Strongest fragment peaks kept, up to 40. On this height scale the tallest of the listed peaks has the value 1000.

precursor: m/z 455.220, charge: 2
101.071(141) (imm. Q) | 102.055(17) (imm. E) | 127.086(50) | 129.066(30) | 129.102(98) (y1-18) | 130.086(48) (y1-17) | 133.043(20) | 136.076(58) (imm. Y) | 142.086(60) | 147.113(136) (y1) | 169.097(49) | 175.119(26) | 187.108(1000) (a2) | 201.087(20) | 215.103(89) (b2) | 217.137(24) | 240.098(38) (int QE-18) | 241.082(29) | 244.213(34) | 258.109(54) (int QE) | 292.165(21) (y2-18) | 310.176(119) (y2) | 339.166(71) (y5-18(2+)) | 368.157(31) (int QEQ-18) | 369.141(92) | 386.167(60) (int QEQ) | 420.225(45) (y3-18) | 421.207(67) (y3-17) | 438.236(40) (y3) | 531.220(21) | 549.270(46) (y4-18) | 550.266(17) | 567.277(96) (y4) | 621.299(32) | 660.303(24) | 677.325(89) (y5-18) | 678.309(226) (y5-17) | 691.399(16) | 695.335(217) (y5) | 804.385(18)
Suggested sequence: DVQEQYK, high
Molecular formula: C39H60N10O15 | Monoisotopic mass: 908.4240 Da | Intensity explained: 83% | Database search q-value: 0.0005 | Organism: Entamoeba histolytica | Order not shown by the fragments: D1-V2

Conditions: Taxon: Entamoeba histolytica HM-1:IMSS. The protease used was trypsin. Spectra were acquired on Orbitrap Fusion Lumos.